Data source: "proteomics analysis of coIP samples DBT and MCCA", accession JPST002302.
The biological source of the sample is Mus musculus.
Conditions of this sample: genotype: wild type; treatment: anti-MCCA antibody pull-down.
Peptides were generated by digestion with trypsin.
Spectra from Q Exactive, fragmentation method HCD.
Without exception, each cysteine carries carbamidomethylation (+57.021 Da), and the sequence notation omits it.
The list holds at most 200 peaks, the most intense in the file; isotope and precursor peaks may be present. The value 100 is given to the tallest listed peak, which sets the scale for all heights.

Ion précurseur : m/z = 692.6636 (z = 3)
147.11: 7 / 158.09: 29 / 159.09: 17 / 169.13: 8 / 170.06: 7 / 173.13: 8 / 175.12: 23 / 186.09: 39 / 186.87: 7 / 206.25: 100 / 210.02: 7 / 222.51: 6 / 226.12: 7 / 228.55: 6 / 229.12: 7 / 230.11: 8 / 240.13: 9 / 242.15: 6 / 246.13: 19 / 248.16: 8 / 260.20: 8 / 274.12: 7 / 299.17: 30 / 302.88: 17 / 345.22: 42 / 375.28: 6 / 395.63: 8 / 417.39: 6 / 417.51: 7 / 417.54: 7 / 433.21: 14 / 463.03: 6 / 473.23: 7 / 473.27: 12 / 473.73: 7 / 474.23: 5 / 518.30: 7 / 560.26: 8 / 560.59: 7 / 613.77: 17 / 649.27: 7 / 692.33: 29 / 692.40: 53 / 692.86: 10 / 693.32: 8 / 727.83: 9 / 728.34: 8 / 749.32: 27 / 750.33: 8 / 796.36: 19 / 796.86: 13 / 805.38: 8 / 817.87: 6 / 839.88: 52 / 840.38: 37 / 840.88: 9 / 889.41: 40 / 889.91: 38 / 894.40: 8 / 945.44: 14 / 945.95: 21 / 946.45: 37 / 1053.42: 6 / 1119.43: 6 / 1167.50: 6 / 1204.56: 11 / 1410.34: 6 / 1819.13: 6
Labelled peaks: 175.12 is y1 +R | 345.22 is y3 +IG | 749.32 is y6 +CED | 945.44 is y8 +PV | 473.23 is y8++ | 1204.56 is y11 +GTT | 727.83 is y13++ +LD(+21.98) | 796.36 is y14++ +H | 839.88 is y15++ +S | 889.41 is y16++ +V | 945.95 is y17++ +L | 186.09 is b2 +NA | 299.17 is b3 +L | 158.09 is a2 | 229.12 is internal DI | 473.73 is y8++ isotope | 474.23 is y8++ 2nd isotope | 750.33 is y6 isotope | 796.86 is y14++ isotope | 840.38 is y15++ isotope | 840.88 is y15++ 2nd isotope | 889.91 is y16++ isotope | 946.45 is y17++ isotope
Peptide call: NALVSHLDGTTPVCEDIGR + a sodium ion in place of a proton (+21.982 Da) (site open), 90%
Observed mass: 2074.969 Da